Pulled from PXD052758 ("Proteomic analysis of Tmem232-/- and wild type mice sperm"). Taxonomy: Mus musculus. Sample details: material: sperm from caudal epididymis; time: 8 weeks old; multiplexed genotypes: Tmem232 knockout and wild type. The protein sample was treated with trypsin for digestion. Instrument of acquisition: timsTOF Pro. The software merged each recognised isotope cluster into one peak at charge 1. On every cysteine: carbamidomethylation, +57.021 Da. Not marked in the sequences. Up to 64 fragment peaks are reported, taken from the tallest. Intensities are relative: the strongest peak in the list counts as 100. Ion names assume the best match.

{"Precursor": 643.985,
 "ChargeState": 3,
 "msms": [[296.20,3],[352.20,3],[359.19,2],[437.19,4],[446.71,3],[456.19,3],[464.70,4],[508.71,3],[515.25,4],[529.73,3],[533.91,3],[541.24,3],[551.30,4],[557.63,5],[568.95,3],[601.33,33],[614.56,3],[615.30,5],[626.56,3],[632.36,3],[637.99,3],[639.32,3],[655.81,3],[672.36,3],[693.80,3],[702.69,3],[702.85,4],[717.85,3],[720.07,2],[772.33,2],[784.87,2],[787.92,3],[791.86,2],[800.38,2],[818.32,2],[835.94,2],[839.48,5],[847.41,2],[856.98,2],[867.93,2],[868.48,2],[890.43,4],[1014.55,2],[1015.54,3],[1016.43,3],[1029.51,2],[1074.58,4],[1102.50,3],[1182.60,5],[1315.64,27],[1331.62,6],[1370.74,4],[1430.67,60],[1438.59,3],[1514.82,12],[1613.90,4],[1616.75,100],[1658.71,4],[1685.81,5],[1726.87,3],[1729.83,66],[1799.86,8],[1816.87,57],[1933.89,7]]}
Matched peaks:
b3-H2O+ 296.20
y5+ 601.33
y6+ 672.36
y8+ 890.43
y12+ 1315.64
y13+ 1430.67
y14+ 1616.75
y15+ 1729.83
y16+ 1816.87
Best match: LSLWDGRPDSMAPLTDR
Confidence: very strong, 98%
Calculated monoisotopic mass: 1928.9414 Da | Explained intensity: 65% | Bonds covered: 8 of 16 | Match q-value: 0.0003 | Protein: Conserved oligomeric Golgi complex subunit 3 (Cog3, Q8CI04) | Location: 14-30 | Protein's organism: Mus musculus | Neutral mass: 1928.933 Da